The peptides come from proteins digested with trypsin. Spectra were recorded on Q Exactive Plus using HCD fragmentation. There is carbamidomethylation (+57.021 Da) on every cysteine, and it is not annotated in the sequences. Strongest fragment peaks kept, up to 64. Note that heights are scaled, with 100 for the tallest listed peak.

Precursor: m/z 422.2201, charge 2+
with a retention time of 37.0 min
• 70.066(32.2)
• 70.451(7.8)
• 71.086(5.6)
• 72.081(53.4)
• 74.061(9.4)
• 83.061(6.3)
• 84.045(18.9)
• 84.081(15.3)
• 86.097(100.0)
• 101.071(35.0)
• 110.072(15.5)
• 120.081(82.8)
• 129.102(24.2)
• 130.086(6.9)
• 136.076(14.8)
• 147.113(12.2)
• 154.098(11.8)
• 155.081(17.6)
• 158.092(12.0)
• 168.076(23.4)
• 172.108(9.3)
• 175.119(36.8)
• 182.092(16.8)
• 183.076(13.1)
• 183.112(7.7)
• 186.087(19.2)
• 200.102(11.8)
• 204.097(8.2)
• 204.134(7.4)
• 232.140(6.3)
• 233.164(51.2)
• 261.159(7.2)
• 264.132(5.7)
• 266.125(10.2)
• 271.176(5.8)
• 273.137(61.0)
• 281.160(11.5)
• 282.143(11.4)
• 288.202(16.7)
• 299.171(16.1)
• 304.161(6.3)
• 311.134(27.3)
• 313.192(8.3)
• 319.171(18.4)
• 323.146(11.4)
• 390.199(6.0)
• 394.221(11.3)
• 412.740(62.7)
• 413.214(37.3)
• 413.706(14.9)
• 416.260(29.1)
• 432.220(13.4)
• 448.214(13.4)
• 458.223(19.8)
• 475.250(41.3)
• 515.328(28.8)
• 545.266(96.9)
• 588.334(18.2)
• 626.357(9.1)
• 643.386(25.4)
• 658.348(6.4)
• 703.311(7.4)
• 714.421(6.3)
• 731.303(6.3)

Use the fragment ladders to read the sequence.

Given a precursor m/z of 422.2201 and a charge of 2+, the neutral mass equals 842.426 Da.

y fragments, read from the C-terminus, starting with one water and one proton (19.018):
y1 175.119: +156.101 = R
y2 232.140: +57.021 = G
y3 319.171: +87.031 = S
y4 448.214: +129.043 = E
y5 545.266: +97.052 = P
y6 658.348: +113.082 = L/I
Mass difference, last y ion to MH+: 185.08 = a gap (could be A + N, or G + Q, in either order)

Here is the b series, read from the N-terminus and starting from a proton (1.007):
b2 186.087: +185.080 = a gap (could be A + N, or G + Q, in either order)
b3 299.171: +113.084 = L/I

These steps get as far as [185.080]LPESGR, leaving the gaps open. L is written for L/I.

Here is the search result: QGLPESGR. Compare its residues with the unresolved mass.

185.080 Da is QG, whose residues add up to 185.080.
Calculated mass 842.425 Da; observed 842.426 Da.

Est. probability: 0.99
Explained peaks:
| m/z | ion |
|---|---|
| 86.097 | immonium L/I |
| 545.266 | y5 |
| 273.137 | y5 2+ |
| 413.214 | parent-H2O 2+ |
| 175.119 | y1 |
| 101.071 | a1 |
| 70.066 | immonium P |
| 168.076 | b2-H2O |
| 186.087 | b2 |
| 84.045 | immonium E-H2O |
| 319.171 | y3 |
| 299.171 | b3 |
| 413.706 | parent-NH3 2+ |
| 448.214 | y4 |
| 158.092 | a2 |
| 281.160 | b3-H2O |
| 282.143 | b3-NH3 |
| 658.348 | y6 |
| 232.140 | y2 |
| 271.176 | a3 |
| 264.132 | y5-H2O 2+ |
Likely co-fragmented peptide: QAQVQIR [z=2] - b2 200.102, y2 288.202, y3 416.260, y4 515.328, y5 643.386, y6 714.421